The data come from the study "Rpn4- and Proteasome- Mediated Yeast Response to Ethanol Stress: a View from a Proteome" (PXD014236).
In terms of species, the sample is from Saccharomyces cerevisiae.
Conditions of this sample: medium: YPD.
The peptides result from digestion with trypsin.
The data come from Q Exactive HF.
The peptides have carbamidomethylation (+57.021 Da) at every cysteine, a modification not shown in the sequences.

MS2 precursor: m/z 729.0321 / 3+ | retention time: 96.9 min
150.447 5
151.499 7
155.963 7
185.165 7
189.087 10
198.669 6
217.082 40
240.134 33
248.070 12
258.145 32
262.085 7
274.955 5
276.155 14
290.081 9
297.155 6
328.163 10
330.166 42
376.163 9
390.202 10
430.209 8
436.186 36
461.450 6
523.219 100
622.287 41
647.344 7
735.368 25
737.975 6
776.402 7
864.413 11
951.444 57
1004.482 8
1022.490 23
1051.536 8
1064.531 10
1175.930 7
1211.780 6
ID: EKFELFGGNVISELVSCEK
Conf.: confident
Mods: only the fixed ones | Chemical formula: C97H153N23O32S | Calculated mass: 2184.0773 Da | Error: -1.3 ppm | Cleavages seen: 11 of 18 | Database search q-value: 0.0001 | Species: Saccharomyces cerevisiae | Neutral mass: 2184.074 Da
Peaks accounted for:
150.447 5 ?
151.499 7 ?
155.963 7 ?
185.165 7 ?
189.087 10 internal-SE-CO
198.669 6 ?
217.082 40 internal-SE
240.134 33 b2-H2O
248.070 12 internal-SC
258.145 32 b2
262.085 7 internal-CE-CO
274.955 5 ?
276.155 14 y2
290.081 9 internal-CE
297.155 6 ?
328.163 10 internal-GGNV
330.166 42 internal-ISE
376.163 9 internal-FGGN
390.202 10 internal-FEL
430.209 8 ?
436.186 36 y3
461.450 6 ?
523.219 100 y4
622.287 41 y5
647.344 7 b5
735.368 25 y6
737.975 6 ?
776.402 7 b6-H2O
864.413 11 y7
951.444 57 y8
1004.482 8 b9-H2O
1022.490 23 b9
1051.536 8 ?
1064.531 10 y9
1175.930 7 ?
1211.780 6 ?